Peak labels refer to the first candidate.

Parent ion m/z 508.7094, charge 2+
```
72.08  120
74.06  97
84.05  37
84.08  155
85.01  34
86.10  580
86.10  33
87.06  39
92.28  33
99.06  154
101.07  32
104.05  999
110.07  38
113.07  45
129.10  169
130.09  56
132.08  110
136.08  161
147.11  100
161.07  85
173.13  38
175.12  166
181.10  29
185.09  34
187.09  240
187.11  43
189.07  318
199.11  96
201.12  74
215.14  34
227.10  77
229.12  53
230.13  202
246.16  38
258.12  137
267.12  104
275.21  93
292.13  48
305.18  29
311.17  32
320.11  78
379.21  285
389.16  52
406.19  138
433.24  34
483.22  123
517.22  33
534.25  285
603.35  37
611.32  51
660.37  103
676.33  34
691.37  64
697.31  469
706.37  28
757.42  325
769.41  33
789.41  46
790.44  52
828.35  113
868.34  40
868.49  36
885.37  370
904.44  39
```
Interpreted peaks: 175.12: y1 | 246.16: y2 | 406.19: y3 | 534.25: y4 | 697.31: y5 | 828.35: y6 | 885.37: y7 | 189.07: b2 | 320.11: b3 | 389.16: y3-NH3 | 517.22: y4-NH3 | 868.34: y7-NH3 | 161.07: a2 | 292.13: internal YQ | 84.05: Q-NH3 immonium | 101.07: Q immonium | 104.05: M immonium | 136.08: Y immonium
Candidates, best first:
1. MGMYQC(cam)AR: 0.99
PTMs: carbamidomethylation on C6
Chemical formula: C40H65N13O12S3
Theoretical neutral mass: 1015.4038 Da
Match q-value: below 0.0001

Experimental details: Species: Fusarium graminearum. Conditions of this sample: extract: stress granule-enriched fraction. Proteolytic enzyme: trypsin. For these measurements the instrument was Q Exactive.